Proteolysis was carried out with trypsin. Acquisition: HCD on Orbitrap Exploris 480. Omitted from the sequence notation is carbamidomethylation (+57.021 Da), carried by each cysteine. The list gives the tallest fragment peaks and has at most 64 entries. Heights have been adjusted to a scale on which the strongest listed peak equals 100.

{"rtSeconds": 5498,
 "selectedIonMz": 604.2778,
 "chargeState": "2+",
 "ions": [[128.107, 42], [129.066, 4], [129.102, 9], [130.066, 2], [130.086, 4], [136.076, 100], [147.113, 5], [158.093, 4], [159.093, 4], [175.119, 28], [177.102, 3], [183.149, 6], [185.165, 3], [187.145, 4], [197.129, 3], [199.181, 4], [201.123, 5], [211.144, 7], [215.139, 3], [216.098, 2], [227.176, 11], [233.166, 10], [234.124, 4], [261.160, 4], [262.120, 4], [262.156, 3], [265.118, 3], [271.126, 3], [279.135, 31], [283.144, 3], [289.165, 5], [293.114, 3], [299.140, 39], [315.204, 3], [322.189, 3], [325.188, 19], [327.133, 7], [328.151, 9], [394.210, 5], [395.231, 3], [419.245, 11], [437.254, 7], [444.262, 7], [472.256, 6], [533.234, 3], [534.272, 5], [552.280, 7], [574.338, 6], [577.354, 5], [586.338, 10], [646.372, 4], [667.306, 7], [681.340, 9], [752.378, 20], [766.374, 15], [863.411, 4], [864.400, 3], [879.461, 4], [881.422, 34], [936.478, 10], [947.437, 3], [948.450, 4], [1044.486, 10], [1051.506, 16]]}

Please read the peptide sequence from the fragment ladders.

The uncharged mass of the precursor at m/z 604.2778 (2+) is 1206.541 Da.

The y ladder begins at 19.018 (water plus a proton) and is read from the C-terminus:
y1 175.119: +156.101 = R
y3 419.245: +244.126 = a gap, perhaps F + P, or L/I + M
y4 534.272: +115.027 = D
y5 681.340: +147.068 = F
y6 752.378: +71.038 = A
y7 881.422: +129.044 = E
y8 1044.486: +163.064 = Y
The whole peptide (MH+) lies 163.06 above the last y ion, matching Y

Sequence with mass gaps: YYEAFD<gap 244.126>R.

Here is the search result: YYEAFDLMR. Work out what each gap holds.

LM accounts for the 244.126 gap (calc. 244.125).
Whole peptide: calculated 1206.538 Da, measured 1206.541.

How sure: 0.99
Fragment assignments:
136.08	imm Y
158.09	y1-17
175.12	y1
265.12	YE-28 internal
293.11	YE internal
299.14	a2
327.13	b2
419.25	y3
534.27	y4
681.34	y5
752.38	y6
863.41	y7-18
864.40	y7-17
881.42	y7
1044.49	y8